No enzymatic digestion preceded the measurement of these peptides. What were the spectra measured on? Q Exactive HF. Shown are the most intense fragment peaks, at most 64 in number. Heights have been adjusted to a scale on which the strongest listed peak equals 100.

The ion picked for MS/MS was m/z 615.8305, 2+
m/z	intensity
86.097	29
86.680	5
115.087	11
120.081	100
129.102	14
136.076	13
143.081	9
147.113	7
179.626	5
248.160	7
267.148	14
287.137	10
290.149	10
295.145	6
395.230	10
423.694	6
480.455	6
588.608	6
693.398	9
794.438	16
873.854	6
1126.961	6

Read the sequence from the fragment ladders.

The neutral mass is 1229.646 Da for the 2+ precursor at m/z 615.8305.

The y ladder begins at 19.018 (water plus a proton) and is read from the C-terminus:
y1 147.113: +128.095 = K
y2 248.160: +101.047 = T
y3 395.230: +147.070 = F
y? 693.398: +298.168 = an unread stretch
y? 794.438: +101.040 = T
Beyond the last y ion, up to the whole peptide (MH+): 436.22 = an unread stretch

For the b series, read from the N-terminus and start from a proton (1.007):
b2 143.081: +142.074 = possibly A + A
b3 290.149: +147.068 = F

The complement of y 794.438 lies 147.07 from b 290.149: F

From these steps alone: (142.074 Da)FFT(298.168 Da)FTK.

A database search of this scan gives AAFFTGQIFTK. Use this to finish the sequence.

Gap 142.074 -> AA (142.074)
Gap 298.168 -> GQI (298.164)
Calculated mass 1229.644 Da; observed 1229.646 Da.

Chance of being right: 99%
Peak identities: 86.097 = immonium L/I | 115.087 = a2 | 120.081 = immonium F | 129.102 = y1-H2O | 143.081 = b2 | 147.113 = y1 | 248.160 = y2 | 267.148 = int. FF-CO | 287.137 = int. TGQ | 290.149 = b3 | 295.145 = int. FF | 395.230 = y3 | 693.398 = y6 | 794.438 = y7